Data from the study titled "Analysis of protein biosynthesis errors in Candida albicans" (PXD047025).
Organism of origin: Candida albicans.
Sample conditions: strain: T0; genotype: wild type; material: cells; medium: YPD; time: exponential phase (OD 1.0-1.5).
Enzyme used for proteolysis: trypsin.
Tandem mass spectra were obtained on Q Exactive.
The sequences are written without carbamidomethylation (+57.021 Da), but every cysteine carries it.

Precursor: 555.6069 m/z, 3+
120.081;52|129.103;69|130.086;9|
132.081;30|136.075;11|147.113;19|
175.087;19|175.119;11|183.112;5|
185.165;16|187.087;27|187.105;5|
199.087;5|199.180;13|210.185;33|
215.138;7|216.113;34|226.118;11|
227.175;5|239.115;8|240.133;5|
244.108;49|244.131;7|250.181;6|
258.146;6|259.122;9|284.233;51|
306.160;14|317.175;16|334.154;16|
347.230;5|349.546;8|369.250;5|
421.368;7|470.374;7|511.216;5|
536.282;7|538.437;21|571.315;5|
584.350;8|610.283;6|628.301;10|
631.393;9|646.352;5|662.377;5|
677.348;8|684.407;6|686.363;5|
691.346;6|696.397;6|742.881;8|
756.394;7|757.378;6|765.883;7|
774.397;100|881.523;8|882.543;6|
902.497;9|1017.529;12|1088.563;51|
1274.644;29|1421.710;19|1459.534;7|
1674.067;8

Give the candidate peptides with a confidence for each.
GWFWADKPSQDTVK [99%]

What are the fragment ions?
y1 147.113; y3 347.230; y6 677.348; y7 774.397; y8 902.497; y9 1017.529; y10 1088.563; y11 1274.644; y12 1421.710; b2 244.108; y1-18 129.103; y1-17 130.086; y7-18 756.394; y7-17 757.378; a2 216.113; int(DK) 244.131; int(WF-28) 306.160; int(WF) 334.154; imm. F 120.081